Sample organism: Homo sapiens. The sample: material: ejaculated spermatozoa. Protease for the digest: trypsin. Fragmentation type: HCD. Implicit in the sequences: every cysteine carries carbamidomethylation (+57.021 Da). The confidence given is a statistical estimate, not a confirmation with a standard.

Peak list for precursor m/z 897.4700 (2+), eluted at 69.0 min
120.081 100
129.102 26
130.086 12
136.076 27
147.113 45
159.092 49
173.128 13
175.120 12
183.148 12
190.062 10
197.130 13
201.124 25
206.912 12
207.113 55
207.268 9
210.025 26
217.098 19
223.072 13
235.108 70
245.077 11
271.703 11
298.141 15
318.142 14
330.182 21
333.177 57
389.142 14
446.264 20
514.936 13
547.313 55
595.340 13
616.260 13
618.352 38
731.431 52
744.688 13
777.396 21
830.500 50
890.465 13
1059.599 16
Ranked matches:
1. FSLSDWDIVLATIGEK (99%)
PTMs: none | Share of listed intensity explained: 70% | Bond coverage: 8 of 15 | Protein match: Doublecortin domain-containing protein 2C (DCDC2C, A8MYV0) | Position in protein: 158-173 | Species: Homo sapiens | Measured neutral mass: 1792.925 Da
Identified fragments:
147.11	y1
333.18	y3
446.26	y4
547.31	y5
618.35	y6
731.43	y7
830.50	y8
235.11	b2
129.10	y1-H2O
130.09	y1-NH3
217.10	b2-H2O
330.18	b3-H2O
207.11	a2
173.13	SL-CO internal
201.12	SL internal
120.08	Imm-F
159.09	Imm-W